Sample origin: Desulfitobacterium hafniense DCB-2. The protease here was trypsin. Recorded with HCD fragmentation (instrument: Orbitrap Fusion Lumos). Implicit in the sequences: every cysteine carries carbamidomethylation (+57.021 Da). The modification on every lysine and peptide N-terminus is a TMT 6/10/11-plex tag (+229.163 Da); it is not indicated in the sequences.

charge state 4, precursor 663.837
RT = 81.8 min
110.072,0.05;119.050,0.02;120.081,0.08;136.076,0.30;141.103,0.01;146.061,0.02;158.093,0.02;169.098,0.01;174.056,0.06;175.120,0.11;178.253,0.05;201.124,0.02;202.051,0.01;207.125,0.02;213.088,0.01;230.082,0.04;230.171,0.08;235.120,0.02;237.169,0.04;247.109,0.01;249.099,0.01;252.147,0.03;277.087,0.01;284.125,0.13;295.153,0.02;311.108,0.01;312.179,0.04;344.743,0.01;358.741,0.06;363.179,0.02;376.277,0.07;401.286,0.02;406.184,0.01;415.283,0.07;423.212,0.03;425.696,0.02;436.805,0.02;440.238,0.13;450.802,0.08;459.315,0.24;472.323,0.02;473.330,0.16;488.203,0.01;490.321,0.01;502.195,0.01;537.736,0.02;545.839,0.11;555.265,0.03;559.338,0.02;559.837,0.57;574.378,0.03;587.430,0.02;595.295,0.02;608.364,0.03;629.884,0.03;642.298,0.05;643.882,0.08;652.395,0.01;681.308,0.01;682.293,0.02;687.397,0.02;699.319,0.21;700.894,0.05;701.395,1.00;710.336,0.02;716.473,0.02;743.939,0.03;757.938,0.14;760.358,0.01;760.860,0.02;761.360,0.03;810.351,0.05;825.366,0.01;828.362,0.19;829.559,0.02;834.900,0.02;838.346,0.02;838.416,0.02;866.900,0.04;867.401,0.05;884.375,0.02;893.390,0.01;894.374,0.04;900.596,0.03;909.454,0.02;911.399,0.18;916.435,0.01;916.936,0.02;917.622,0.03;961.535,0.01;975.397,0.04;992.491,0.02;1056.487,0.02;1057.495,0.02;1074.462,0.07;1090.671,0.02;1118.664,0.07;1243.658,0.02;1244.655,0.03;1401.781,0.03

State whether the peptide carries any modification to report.
Yes, list dioxidation on W5 and oxidation on M11.

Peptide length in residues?
Residue count: 18.

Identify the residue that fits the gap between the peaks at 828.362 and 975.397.
Delta = 147.035; match: methionine (M) with oxidation (residue mass 147.035).

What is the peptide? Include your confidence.
- KELAW(diox)PADLYM(ox)EGSDQHR | 0.90

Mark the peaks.
b8^2 (701.395); b5^2 (559.837); Imm-Y (136.076); y6 (699.319); y7 (828.362); y8-CH4SO (911.399); b9^2 (757.938); y3 (440.238); int. PAD (284.125); y1 (175.120); intact tag (230.171); b4^2 (450.802); b7^2 (643.882); b5 (1118.664); y9-CH4SO (1074.462); b3^2 (415.283); b2^2 (358.741); y5 (642.298); y7-H2O (810.351); Imm-H (110.072); y8 (975.397); y2 (312.179); b8 (1401.781); y4 (555.265); b4 (900.596); y3-NH3 (423.212); b6^2 (608.364); a5 (1090.671); b3 (829.559); b2 (716.473); y2-NH3 (295.153); y6-NH3 (682.293); y1-NH3 (158.093); b1 (587.430); y8^2 (488.203); int. PA (169.098); int. M(ox)E (277.087); int. W(diox)PAD (502.195); int. YM(ox) (311.108); y6-H2O (681.308); int. PA-CO (141.103)

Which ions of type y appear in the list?
y1, y2, y3, y4, y5, y6, y7 and y8.

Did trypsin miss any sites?
After K1; 1 in total.